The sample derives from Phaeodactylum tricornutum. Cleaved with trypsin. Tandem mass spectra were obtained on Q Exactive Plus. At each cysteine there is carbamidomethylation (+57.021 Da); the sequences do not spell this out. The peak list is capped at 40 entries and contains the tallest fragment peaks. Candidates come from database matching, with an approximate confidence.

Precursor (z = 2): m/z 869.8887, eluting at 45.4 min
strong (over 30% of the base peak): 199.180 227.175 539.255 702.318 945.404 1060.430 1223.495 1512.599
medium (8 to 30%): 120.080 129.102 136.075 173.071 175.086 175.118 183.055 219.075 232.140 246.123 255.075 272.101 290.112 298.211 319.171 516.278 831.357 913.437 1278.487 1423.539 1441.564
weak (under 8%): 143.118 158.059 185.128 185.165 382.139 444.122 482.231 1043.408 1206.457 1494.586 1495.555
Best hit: LIAW(diox)YDNEYGYSGR
Posterior probability: 90%
Error: -0.4 ppm; Share of listed intensity explained: 77%; Backbone bonds with an ion: 12 of 13; Organism: Phaeodactylum tricornutum
Fragment assignments: 136.075 [immonium Y], 175.118 [y1], 185.128 [internal IA], 199.180 [a2], 227.175 [b2], 232.140 [y2], 290.112 [internal AW(diox)], 298.211 [b3], 319.171 [y3], 382.139 [internal W(diox)Y], 482.231 [y4], 516.278 [b4], 539.255 [y5], 702.318 [y6], 831.357 [y7], 945.404 [y8], 1043.408 [y9-NH3], 1060.430 [y9], 1206.457 [y10-NH3], 1223.495 [y10], 1423.539 [y11-H2O], 1441.564 [y11], 1494.586 [y12-H2O], 1512.599 [y12]